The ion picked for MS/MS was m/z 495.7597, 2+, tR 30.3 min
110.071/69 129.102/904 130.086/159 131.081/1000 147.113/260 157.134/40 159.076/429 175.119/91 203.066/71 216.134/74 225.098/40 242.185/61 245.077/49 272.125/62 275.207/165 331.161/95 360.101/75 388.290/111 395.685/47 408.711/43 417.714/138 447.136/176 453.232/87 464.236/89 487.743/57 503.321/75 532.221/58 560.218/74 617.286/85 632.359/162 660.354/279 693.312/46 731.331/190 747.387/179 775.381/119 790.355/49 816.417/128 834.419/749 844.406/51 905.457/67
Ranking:
#1 SKDPVSTEK (confidence 98%)
Chemical formula: C41H71N11O17; Calculated mass: 989.5029 Da; Error: +1.9 ppm; Share of listed intensity explained: 30%; Bond coverage: 4 of 8; Order not fixed by the main ion series: S1-K2, P4-V5, S6-E8
Peak labels: 129.102 -> y1-H2O; 130.086 -> y1-NH3; 147.113 -> y1; 216.134 -> b2; 331.161 -> b3; 464.236 -> y4; 660.354 -> y6; 775.381 -> y7; 844.406 -> b8
Likely interfering peptide: SASDEDLKK (2+), giving 159.076 -> b2; 275.207 -> y2; 388.290 -> y3; 503.321 -> y4; 632.359 -> y5; 747.387 -> y6; 834.419 -> y7; 905.457 -> y8

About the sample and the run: Biological source: Mus musculus. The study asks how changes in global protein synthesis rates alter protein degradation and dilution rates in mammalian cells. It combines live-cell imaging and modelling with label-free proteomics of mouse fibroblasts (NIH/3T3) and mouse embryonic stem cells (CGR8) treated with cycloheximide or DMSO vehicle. Proteolysis: trypsin. Acquired on Orbitrap Exploris 480 with HCD.